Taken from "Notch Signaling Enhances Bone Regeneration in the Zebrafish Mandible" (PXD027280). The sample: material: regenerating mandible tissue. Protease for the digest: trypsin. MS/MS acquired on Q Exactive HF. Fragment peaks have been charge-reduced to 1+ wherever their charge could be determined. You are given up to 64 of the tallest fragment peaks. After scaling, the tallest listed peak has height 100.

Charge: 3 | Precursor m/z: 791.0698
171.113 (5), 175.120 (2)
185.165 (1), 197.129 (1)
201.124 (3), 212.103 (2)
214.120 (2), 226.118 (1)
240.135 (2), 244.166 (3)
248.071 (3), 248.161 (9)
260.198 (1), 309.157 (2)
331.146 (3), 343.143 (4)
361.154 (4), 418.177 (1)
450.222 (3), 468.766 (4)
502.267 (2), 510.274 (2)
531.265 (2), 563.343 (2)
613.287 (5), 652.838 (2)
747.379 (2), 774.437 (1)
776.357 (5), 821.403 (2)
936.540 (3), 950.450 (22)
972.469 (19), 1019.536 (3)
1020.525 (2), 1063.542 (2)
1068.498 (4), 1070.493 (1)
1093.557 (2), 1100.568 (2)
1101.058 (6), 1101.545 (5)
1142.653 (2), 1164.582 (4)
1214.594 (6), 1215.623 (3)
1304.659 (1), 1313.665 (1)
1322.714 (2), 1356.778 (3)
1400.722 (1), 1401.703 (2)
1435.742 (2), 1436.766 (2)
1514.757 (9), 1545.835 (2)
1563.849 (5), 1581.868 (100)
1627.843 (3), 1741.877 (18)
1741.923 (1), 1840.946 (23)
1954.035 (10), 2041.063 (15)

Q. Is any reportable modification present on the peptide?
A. Yes, as follows: carbamidomethylation on C3.

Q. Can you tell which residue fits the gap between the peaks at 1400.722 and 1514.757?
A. For a gap of 114.035, the match is asparagine (N), with residue mass 114.043.

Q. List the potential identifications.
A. GIC(cam)SLVNLNSVNKPVYYSDTK
Probability correct: 99%

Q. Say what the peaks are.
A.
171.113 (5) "b2", 175.120 (2) "unknown"
185.165 (1) "unknown", 197.129 (1) "unknown"
201.124 (3) "unknown", 212.103 (2) "unknown"
214.120 (2) "unknown", 226.118 (1) "unknown"
240.135 (2) "unknown", 244.166 (3) "unknown"
248.071 (3) "unknown", 248.161 (9) "y2"
260.198 (1) "unknown", 309.157 (2) "unknown"
331.146 (3) "b3", 343.143 (4) "internal IC(cam)S-H2O"
361.154 (4) "internal IC(cam)S", 418.177 (1) "b4"
450.222 (3) "y4", 468.766 (4) "unknown"
502.267 (2) "unknown", 510.274 (2) "unknown"
531.265 (2) "b5", 563.343 (2) "unknown"
613.287 (5) "y5", 652.838 (2) "unknown"
747.379 (2) "unknown", 774.437 (1) "unknown"
776.357 (5) "y6", 821.403 (2) "unknown"
936.540 (3) "unknown", 950.450 (22) "unknown"
972.469 (19) "y8", 1019.536 (3) "unknown"
1020.525 (2) "unknown", 1063.542 (2) "unknown"
1068.498 (4) "unknown", 1070.493 (1) "unknown"
1093.557 (2) "unknown", 1100.568 (2) "y9"
1101.058 (6) "y19^2", 1101.545 (5) "unknown"
1142.653 (2) "unknown", 1164.582 (4) "unknown"
1214.594 (6) "y10", 1215.623 (3) "unknown"
1304.659 (1) "unknown", 1313.665 (1) "y11"
1322.714 (2) "unknown", 1356.778 (3) "unknown"
1400.722 (1) "y12", 1401.703 (2) "unknown"
1435.742 (2) "unknown", 1436.766 (2) "unknown"
1514.757 (9) "y13", 1545.835 (2) "unknown"
1563.849 (5) "unknown", 1581.868 (100) "unknown"
1627.843 (3) "y14", 1741.877 (18) "y15"
1741.923 (1) "unknown", 1840.946 (23) "y16"
1954.035 (10) "y17", 2041.063 (15) "y18"

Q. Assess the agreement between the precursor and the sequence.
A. Expected m/z 791.0703; deviation -0.6 ppm.

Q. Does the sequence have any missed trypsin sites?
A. No missed cleavages.